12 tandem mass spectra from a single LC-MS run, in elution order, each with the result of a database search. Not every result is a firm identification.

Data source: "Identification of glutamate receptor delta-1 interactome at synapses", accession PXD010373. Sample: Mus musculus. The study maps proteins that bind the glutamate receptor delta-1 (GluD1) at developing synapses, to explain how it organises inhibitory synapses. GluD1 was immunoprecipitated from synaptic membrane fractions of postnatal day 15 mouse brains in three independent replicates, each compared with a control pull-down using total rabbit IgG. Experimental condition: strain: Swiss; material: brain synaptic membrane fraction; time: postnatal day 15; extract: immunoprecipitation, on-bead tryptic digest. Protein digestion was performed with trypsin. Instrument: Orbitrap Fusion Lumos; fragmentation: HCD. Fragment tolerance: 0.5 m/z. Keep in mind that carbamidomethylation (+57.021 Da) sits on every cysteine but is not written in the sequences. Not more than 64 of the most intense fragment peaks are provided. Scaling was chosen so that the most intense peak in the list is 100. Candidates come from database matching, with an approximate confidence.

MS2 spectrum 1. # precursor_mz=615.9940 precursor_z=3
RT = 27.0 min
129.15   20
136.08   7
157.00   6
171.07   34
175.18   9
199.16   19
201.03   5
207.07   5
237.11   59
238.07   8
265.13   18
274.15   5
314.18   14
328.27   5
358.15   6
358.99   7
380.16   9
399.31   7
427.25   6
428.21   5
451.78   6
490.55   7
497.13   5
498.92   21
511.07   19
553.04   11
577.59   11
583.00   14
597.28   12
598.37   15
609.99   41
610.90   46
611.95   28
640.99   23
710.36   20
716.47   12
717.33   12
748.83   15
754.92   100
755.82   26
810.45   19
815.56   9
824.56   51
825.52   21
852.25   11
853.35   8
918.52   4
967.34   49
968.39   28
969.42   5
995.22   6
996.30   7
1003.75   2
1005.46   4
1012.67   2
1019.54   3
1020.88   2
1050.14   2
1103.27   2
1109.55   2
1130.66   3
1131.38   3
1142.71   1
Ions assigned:
- 175.18: y1 +R
- 710.36: y13^2
- 824.56: y15^2 +DL
- 583.00: y16^3 +V
- 199.16: b2 +VV
- 314.18: b3 +D
- 427.25: b4 +L
- 1109.55: b10
- 815.56: y15-18^2
- 171.07: a2
- 553.04: y5 or y10-17^2
- 609.99: precursor-18^3
Best candidate: VVDLLANRNNPSGPSHR (fairly confident)
Modifications: none | Precursor mass error: -0.2 ppm | Taxon: Mus musculus | Residues whose order the peaks leave open: L5-N10, P11-H16

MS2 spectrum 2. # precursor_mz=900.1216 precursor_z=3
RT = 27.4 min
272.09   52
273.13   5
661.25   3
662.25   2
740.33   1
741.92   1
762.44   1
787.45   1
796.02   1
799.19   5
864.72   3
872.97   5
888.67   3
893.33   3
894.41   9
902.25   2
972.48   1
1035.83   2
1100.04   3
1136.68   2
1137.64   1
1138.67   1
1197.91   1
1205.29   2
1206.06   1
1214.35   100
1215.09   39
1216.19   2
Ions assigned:
- 272.09: y2 +PR
- 902.25: b8
- 799.19: b15^2
- 1214.35: b24^2
- 894.41: precursor-18^3
Best candidate: TLRQQTSSRPQASVGEPSSSGLGDPR (tentative)

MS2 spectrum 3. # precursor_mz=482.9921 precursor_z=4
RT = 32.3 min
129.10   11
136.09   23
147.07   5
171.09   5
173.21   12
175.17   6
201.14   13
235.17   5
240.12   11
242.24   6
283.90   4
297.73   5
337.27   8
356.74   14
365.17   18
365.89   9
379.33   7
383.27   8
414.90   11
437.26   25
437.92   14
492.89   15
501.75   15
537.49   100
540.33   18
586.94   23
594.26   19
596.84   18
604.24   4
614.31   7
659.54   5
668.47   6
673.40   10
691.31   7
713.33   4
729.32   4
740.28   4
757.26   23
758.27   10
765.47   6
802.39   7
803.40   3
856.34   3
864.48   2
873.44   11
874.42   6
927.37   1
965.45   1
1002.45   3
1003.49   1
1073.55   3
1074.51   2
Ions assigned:
- 175.17: y1 +R
- 673.40: y5
- 802.39: y6 +E
- 873.44: y7 +A
- 437.26: y7^2
- 1002.45: y8 +E
- 501.75: y8^2
- 1073.55: y9 +A
- 537.49: y9^2
- 586.94: y10^2 +V
- 668.47: y11^2 +Y
- 594.26: b5
- 297.73: b5^2
- 379.33: b6^2 +Y
- 856.34: b7 +V
- 927.37: b8 +A
- 492.89: y8-18^2
- 740.28: b6-17
- 729.32: a6
- 757.26: b6 or b13^2
- 136.09: Imm-Y
- 803.40: y6 iso1
- 874.42: y7 iso1
- 1003.49: y8 iso1
- 1074.51: y9 iso1
Best candidate: AQHEQYVAEAEEKLQR (confident)
Modifications: none | Precursor mass error: +0.3 ppm | Residues whose order the peaks leave open: A1-Q5, E12-Q15

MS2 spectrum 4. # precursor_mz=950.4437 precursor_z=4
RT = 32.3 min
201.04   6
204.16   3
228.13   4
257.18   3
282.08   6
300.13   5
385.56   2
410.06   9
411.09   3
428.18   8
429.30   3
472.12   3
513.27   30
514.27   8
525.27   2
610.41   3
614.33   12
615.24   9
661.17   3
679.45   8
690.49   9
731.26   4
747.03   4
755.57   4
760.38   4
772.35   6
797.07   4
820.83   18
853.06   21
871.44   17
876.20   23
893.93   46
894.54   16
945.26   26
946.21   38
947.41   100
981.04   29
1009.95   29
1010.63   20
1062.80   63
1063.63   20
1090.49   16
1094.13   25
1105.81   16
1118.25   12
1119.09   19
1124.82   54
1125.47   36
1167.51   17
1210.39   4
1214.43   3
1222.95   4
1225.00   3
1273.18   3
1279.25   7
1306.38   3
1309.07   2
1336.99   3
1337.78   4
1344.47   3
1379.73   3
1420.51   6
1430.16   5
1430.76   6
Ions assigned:
- 513.27: y5
- 257.18: y5^2
- 1379.73: y14
- 690.49: y14^2
- 820.83: y24^3
- 853.06: y25^3 +P
- 1420.51: y28^2 +PGE
- 947.41: y28^3
- 981.04: y29^3 +T
- 1009.95: y30^3 +S
- 1062.80: y32^3 +GT
- 1105.81: y33^3 +E
- 1167.51: y35^3 +QG
- 201.04: b2 +EA
- 300.13: b3 +V
- 428.18: b4 +Q
- 614.33: b6 +GE
- 772.35: b8 +GT
- 610.41: y6-18
- 282.08: b3-18
- 410.06: b4-18
- 1124.82: b22^2 or y34^3
- 946.21: precursor-18^4
- 429.30: b4 iso1
- 514.27: y5 iso1
Best candidate: EAVQGEGTSTPGEPEATERSHPGDLGPPSKDGDPSGPR (fairly confident)
Modifications: none | Precursor mass error: +2.4 ppm | Taxon: Mus musculus | Residues whose order the peaks leave open: E1-A2, G7-T8, P11-E13, E15-D24, L25-D33, P34-R38

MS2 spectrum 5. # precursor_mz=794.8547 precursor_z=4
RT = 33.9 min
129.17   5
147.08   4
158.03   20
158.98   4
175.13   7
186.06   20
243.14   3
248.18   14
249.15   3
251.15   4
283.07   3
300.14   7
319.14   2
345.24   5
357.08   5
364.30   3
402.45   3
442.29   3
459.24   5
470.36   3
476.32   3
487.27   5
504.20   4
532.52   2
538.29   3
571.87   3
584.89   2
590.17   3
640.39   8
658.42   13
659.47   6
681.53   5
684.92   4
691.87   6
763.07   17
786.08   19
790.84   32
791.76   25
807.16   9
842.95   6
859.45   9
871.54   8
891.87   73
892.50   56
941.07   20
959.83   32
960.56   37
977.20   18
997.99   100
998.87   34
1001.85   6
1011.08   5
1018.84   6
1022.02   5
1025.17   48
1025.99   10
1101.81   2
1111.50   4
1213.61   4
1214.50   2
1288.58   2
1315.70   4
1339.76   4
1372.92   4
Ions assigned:
- 147.08: y1 +K
- 248.18: y2 +T
- 571.87: y10^2
- 640.39: y11^2 +H
- 807.16: y14^2 +FGE
- 1288.58: y22^2
- 859.45: y22^3
- 891.87: y23^3 +P
- 959.83: y25^3 +GF
- 997.99: y26^3 +N
- 186.06: b2 +NA
- 300.14: b3 +N
- 357.08: b4 +G
- 504.20: b5 +F
- 977.20: b26^3
- 129.17: y1-18
- 345.24: y3-18
- 283.07: b3-17
- 487.27: b5-17
- 158.03: a2
- 941.07: y24^3 or b17-17^2
Best candidate: NANGFPYREEEEGAFGEHRSQGTYSDTK (fairly confident)
Modifications: none | Precursor mass error: +0.9 ppm | Taxon: Mus musculus | Residues whose order the peaks leave open: N1-A2, Y7-A14, F15-E17, R19-D26

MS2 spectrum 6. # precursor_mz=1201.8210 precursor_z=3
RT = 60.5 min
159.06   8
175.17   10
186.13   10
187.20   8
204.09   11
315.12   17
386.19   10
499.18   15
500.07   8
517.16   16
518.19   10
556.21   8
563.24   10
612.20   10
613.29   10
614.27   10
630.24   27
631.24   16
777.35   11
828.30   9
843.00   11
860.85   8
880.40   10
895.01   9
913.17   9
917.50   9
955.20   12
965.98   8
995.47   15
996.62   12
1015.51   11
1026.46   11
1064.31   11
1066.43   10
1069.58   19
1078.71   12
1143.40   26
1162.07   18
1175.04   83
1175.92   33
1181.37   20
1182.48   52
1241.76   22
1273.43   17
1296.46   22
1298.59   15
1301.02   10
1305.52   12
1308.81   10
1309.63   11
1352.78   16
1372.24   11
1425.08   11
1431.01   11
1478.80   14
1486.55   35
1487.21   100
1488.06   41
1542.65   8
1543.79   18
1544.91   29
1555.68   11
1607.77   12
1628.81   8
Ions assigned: no ion series assigned
Best candidate: no confident match

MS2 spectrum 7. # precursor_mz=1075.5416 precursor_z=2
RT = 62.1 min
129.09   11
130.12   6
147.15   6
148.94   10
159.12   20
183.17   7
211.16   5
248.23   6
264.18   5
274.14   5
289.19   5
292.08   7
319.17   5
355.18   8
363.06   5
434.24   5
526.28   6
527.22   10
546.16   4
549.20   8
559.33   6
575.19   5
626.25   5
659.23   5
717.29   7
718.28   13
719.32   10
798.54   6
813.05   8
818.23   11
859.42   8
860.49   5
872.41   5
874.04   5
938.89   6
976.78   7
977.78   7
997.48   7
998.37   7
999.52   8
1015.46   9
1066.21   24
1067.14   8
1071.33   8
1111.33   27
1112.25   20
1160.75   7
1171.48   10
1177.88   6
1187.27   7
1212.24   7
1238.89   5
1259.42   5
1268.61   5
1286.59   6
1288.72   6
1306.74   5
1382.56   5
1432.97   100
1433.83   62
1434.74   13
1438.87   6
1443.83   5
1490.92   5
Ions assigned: no ion series assigned
Best candidate: no peptide assigned

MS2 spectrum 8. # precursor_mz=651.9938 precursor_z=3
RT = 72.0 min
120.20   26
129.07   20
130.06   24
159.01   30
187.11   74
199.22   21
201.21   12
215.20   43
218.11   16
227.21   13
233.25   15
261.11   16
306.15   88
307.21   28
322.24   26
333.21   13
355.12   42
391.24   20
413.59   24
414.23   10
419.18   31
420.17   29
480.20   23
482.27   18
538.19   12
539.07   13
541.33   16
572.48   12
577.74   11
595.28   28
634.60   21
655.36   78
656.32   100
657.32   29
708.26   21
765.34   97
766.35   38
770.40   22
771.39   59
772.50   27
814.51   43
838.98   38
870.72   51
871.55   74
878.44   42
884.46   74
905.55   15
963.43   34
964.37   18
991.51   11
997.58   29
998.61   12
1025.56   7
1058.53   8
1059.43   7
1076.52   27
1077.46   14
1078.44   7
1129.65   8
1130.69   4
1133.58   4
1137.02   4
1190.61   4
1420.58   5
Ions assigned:
- 333.21: y3 +GEK
- 480.20: y4 +F
- 595.28: y5 +D
- 708.26: y6 +L
- 765.34: y7 +G
- 878.44: y8 +L
- 991.51: y9 +L
- 963.43: b9
- 482.27: b9^2
- 1076.52: b10 +L
- 539.07: b10^2
- 129.07: y1-18
- 130.06: y1-17
- 1190.61: y11-17
- 1058.53: b10-18
- 201.21: a2
- 120.20: Imm-F
- 766.35: y7 iso1
- 964.37: b9 iso1
- 1077.46: b10 iso1
Best candidate: IDSKDSTSELLGLDFGEK (fairly confident)
Modifications: none | Precursor mass error: +0.9 ppm | Taxon: Mus musculus | Residues whose order the peaks leave open: I1-E9, G16-K18

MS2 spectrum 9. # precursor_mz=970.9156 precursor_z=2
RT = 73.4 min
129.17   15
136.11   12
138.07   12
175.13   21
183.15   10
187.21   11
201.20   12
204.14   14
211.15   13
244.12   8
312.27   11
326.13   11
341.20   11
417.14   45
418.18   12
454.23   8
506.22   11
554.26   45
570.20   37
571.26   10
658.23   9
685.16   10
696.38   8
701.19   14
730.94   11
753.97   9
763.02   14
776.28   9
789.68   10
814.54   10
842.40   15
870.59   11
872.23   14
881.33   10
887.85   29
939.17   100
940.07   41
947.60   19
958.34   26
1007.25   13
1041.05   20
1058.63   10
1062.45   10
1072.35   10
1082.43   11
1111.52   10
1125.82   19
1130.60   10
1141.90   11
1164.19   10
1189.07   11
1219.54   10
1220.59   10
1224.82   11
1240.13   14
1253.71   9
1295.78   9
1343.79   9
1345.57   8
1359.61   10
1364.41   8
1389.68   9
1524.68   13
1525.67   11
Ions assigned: no ion series assigned
Best candidate: unassigned

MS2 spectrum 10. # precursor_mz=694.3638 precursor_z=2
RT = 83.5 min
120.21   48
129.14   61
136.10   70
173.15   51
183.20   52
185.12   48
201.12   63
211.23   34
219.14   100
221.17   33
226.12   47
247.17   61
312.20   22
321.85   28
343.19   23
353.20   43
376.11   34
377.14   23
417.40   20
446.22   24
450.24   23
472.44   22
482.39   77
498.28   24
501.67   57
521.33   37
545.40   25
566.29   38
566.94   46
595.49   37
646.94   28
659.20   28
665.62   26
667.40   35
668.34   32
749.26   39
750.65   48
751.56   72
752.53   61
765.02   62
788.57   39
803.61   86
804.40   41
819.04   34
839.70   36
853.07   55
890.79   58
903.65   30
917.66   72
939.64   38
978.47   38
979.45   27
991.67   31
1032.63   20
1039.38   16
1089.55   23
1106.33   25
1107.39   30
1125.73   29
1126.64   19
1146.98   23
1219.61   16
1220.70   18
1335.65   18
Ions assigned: no ion series assigned
Best candidate: unassigned

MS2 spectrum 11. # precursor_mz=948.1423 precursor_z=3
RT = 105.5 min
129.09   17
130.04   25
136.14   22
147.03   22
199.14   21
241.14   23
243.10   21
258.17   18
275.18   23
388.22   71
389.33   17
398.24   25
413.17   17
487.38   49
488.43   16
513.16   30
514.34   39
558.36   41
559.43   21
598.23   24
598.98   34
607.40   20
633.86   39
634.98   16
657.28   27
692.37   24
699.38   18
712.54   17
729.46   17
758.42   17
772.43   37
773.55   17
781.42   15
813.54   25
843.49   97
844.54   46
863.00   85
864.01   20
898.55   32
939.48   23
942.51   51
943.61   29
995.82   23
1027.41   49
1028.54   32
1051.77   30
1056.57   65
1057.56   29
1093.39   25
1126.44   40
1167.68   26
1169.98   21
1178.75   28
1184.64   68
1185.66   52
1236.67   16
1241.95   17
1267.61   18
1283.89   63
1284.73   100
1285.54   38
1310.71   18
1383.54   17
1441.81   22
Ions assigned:
- 147.03: y1 +K
- 1236.67: y23^2
- 243.10: b2 +LE
- 863.00: b15^2
- 898.55: b16^2 +A
- 1027.41: b19^2 +EGA
- 1283.89: b24^2
- 129.09: y1-18
- 130.04: y1-17
- 258.17: y2-18
- 942.51: precursor-18^3
Best candidate: LEQDLSTIQSIQRPDAEGASEQGLEK (fairly confident)
Modifications: none | Precursor mass error: +2.1 ppm | Taxon: Mus musculus | Residues whose order the peaks leave open: L1-E2, D4-D15, E17-A19, S20-L24

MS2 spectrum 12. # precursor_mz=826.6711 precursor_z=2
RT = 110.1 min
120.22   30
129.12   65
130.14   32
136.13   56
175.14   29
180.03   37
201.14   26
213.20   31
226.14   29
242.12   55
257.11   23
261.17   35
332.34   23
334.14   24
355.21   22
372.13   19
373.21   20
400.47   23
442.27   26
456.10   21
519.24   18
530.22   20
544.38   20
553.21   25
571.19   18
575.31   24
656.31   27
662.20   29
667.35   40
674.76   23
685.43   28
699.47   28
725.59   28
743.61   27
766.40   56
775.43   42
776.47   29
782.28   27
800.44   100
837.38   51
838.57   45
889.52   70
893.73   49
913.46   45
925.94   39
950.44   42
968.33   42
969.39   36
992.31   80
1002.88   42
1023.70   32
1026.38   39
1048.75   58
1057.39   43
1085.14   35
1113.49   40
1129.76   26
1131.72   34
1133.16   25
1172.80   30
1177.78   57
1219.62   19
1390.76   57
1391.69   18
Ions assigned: no ion series assigned
Best candidate: not identified